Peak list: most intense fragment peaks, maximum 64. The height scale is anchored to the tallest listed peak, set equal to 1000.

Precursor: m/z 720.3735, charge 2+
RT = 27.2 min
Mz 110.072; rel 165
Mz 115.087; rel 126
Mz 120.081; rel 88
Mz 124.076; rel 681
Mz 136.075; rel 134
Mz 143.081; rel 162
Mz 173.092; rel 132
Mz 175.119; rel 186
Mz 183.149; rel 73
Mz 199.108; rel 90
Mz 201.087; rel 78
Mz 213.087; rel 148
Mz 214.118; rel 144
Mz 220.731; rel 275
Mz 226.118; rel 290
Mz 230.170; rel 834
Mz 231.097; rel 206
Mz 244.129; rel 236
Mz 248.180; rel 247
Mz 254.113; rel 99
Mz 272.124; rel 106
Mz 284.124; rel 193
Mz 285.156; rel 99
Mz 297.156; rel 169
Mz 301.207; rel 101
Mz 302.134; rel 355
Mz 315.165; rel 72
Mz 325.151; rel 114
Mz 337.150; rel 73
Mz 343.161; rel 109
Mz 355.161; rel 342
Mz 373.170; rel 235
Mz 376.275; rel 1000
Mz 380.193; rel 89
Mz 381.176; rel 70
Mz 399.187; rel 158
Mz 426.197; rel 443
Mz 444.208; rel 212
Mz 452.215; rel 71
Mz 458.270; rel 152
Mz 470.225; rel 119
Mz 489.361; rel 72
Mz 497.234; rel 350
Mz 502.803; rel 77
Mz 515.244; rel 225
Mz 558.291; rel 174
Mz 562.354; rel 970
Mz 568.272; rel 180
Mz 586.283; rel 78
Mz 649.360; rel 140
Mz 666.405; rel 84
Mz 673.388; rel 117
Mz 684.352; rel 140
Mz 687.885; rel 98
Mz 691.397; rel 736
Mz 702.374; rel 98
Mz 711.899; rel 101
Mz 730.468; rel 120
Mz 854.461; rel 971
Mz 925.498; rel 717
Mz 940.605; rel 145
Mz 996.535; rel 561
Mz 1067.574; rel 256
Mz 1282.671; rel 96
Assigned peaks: {"a2": 115.087, "Imm-Y": 136.075, "b2": 143.081, "internal AT": 173.092, "internal EA": 201.087, "internal TE-H2O": 213.087, "internal AAA": 214.118, "b3-H2O": 226.118, "cleaved tag": 230.170, "internal TE": 231.097, "b3": 244.129, "internal EAA-H2O": 254.113, "internal EAA": 272.124, "internal ATE-H2O": 284.124, "internal ATE": 302.134, "internal EAAA": 343.161, "b4-H2O": 355.161, "b4": 373.170, "y1": 376.275, "b5-H2O": 426.197, "b5": 444.208, "b6-H2O": 497.234, "b6": 515.244, "a7": 558.291, "y2": 562.354, "b7-H2O": 568.272, "b7": 586.283, "y3-H2O": 673.388, "y3": 691.397, "y4": 854.461, "y5": 925.498, "y6": 996.535, "y7": 1067.574}
Sequence: AATEAAAYEWK(tmt)
Conf.: 99%
Calculated mass: 1438.7295 Da; Error: +2.0 ppm; Explained intensity: 72%; Cleavages seen: 9 of 10; Neutral mass: 1438.732 Da; Order not shown by the fragments: none

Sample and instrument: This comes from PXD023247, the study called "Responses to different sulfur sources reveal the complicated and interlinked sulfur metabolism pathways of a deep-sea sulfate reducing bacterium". The sample was sourced from Oceanidesulfovibrio marinus. The sample: run type: fraction series; strain: CS1; material: cells. Digested with trypsin. The mass spectrometer used was Q Exactive Plus, with HCD as the fragmentation method.